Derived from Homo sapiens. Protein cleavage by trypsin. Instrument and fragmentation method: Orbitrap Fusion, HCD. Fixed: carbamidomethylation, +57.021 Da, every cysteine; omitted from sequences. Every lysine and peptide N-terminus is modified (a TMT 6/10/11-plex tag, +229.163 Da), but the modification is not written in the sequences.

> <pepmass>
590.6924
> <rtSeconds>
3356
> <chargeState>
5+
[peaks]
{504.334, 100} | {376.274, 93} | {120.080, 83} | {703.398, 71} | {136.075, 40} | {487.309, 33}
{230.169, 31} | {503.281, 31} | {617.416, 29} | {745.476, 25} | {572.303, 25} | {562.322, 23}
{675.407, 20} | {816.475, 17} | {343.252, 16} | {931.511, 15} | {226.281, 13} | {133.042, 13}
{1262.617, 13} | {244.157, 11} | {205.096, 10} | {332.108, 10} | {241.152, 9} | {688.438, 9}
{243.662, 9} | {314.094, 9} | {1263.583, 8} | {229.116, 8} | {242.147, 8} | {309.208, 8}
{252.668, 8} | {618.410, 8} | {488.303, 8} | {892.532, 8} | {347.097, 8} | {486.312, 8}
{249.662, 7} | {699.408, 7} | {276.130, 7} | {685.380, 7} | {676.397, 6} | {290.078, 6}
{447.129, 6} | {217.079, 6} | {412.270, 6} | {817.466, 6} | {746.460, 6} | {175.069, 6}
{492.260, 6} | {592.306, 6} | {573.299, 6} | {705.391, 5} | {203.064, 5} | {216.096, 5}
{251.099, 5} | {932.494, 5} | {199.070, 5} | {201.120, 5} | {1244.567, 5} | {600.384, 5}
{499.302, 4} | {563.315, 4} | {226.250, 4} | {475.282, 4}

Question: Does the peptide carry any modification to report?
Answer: Nope.

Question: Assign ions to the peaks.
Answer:
Imm-F: 120.080
Imm-C(cam): 133.042
Imm-Y: 136.075
internal-DS-28: 175.069
internal-SE-18: 199.070
internal-SL: 201.120
internal-DS: 203.064
internal-FG: 205.096
internal-NT: 216.096
internal-SE: 217.079
internal-LD: 229.116
tag ion: 230.169
internal-LQ: 242.147
y2-17^2+: 244.157
y2^2+: 252.668
internal-CE: 290.078
y3^2+: 309.208
internal-DSE: 332.108
b1: 343.252
y1: 376.274
a2: 475.282
y2-17: 487.309
b2: 503.281
y2: 504.334
a3: 562.322
b3-18: 572.303
y3-17: 600.384
y3: 617.416
a4: 675.407
b4-18: 685.380
b4: 703.398
y5: 745.476
b5: 816.475
y6: 892.532
b6: 931.511
b9: 1262.617

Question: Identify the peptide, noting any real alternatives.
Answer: LCSLLDSEDYNTCEGAFGALQK
Certainty: near certain

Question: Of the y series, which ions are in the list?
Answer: y1, y2, y3, y5 and y6.